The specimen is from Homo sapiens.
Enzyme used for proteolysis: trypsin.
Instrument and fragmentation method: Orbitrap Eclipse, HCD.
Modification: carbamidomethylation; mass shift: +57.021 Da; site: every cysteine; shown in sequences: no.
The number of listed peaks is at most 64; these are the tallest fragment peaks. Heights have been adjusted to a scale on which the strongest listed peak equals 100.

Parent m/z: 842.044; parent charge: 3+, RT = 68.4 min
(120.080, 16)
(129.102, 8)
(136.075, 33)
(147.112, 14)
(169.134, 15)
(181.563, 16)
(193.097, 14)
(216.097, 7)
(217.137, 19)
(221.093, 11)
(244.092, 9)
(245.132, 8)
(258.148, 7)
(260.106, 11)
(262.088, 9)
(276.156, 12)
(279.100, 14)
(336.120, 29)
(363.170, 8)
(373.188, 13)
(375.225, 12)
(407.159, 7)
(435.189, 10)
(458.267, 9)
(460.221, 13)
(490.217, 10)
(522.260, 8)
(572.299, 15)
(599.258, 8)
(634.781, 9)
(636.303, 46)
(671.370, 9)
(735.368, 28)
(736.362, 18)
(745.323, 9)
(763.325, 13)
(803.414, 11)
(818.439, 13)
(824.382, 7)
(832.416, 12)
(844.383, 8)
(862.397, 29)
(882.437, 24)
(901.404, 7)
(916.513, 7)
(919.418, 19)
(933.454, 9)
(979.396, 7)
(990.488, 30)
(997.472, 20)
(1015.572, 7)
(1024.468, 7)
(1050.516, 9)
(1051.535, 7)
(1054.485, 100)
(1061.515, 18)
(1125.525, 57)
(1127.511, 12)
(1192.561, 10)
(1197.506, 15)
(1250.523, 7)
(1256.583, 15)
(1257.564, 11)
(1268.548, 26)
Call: IMQSSSEVGYDAMAGDFVNM[Oxidation]VEK
Assignment confidence: 99%
Modifications: oxidation on M20 | Bond coverage: 18 of 22 | Protein's organism: Homo sapiens | Residues whose order the peaks leave open: I1-M2, S5-E7, Y10-D11
Ions assigned:
| m/z | ion |
|---|---|
| 120.080 | immonium F |
| 129.102 | y1-H2O |
| 136.075 | immonium Y |
| 147.112 | y1 |
| 193.097 | internal GY-CO |
| 216.097 | internal QS |
| 217.137 | a2 |
| 221.093 | internal GY |
| 244.092 | internal AGD |
| 245.132 | b2 |
| 258.148 | y2-H2O |
| 260.106 | internal MQ |
| 276.156 | y2 |
| 279.100 | internal YD |
| 336.120 | internal GYD |
| 373.188 | b3 |
| 375.225 | y3 |
| 407.159 | internal GYDA |
| 435.189 | internal VGYD |
| 460.221 | b4 |
| 522.260 | y4 |
| 636.303 | y5 |
| 671.370 | y6-CH4SO |
| 735.368 | y6 |
| 745.323 | b7-H2O |
| 763.325 | b7 |
| 818.439 | y7-CH4SO |
| 844.383 | b8-H2O |
| 862.397 | b8 |
| 882.437 | y7 |
| 901.404 | b9-H2O |
| 919.418 | b9 |
| 990.488 | y9-CH4SO |
| 997.472 | y8 |
| 1054.485 | y9 |
| 1125.525 | y10 |
| 1192.561 | y11-CH4SO |
| 1197.506 | b11 |
| 1250.523 | b12-H2O |
| 1256.583 | y11 |
| 1268.548 | b12 |